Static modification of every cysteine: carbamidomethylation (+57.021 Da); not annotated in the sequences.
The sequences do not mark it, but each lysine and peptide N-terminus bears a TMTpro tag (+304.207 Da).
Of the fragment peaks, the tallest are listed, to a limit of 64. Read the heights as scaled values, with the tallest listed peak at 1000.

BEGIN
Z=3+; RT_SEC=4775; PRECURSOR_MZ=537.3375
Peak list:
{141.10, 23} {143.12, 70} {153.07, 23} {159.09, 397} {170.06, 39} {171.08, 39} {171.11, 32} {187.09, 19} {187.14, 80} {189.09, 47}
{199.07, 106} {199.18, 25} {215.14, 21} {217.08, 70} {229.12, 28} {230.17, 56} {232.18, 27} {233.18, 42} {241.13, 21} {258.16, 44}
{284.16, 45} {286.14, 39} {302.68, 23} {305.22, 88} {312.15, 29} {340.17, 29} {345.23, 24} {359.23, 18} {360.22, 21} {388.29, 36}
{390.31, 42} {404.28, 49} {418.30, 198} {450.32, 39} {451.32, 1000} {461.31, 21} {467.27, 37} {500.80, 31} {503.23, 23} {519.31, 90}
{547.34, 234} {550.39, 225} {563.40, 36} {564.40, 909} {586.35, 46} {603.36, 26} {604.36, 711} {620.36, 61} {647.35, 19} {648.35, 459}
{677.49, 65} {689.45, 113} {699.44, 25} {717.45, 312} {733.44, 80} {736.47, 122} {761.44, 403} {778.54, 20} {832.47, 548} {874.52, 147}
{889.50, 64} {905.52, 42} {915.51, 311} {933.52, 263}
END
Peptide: LEGIDTILK
Chance of being right: 0.99
Precursor mass error: -2.5 ppm
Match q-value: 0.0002
Measured neutral mass: 1608.991 Da
Residues the ladder does not order: none
Ions assigned: y1 = 451.32; y2 = 564.40; y3 = 677.49; y4 = 778.54; b1 = 418.30; b2 = 547.34; b3 = 604.36; b4 = 717.45; b5 = 832.47; b6 = 933.52; b3-H2O = 586.35; b4-H2O = 699.44; b6-H2O = 915.51; a1 = 390.31; a4 = 689.45; a6 = 905.52; int(GI-CO) = 143.12; int(GI) = 171.11; int(TI-CO) = 187.14; int(DT-CO) = 189.09; int(DT-H2O) = 199.07; int(TI) = 215.14; int(DT) = 217.08; int(ID) = 229.12; int(GID) = 286.14; whole tag = 305.22

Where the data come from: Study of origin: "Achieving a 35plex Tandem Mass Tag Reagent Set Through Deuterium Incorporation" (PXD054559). Source organism: Homo sapiens. Recorded for this sample: material: cells. The peptides result from digestion with trypsin. Fragmentation by HCD.